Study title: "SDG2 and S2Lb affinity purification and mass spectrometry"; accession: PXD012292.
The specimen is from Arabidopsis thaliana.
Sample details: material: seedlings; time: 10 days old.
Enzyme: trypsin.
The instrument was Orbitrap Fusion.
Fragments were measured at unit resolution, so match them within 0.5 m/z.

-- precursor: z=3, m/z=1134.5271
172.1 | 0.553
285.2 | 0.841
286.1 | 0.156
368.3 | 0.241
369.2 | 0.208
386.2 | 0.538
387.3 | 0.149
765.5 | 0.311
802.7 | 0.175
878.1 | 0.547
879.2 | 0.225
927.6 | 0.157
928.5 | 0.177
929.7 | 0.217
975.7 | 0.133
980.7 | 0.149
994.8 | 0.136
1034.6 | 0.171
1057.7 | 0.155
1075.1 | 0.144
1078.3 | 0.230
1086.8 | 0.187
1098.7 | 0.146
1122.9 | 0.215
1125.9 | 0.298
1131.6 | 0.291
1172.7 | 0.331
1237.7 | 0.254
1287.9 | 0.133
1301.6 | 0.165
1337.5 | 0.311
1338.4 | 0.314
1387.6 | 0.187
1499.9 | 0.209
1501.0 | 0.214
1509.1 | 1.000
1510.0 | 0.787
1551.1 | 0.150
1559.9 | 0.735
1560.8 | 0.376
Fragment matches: y7 765.5, y9 1057.7, y10 1172.7, y11 1301.6, y15^2 878.1, y22^2 1337.5, y25^2 1509.1, b2 172.1, b3 285.2, b4 386.2, b9 929.7, b17^2 994.8, y25-H2O^2 1499.9, b4-H2O 368.3, y8 or y16^2 928.5, b4+i 387.3
Proposed peptides: {"NGITPFVTVFHW[Dioxidation]DTPQDLEDEYGGFLSER": "35%"}
Observed mass: 3400.559 Da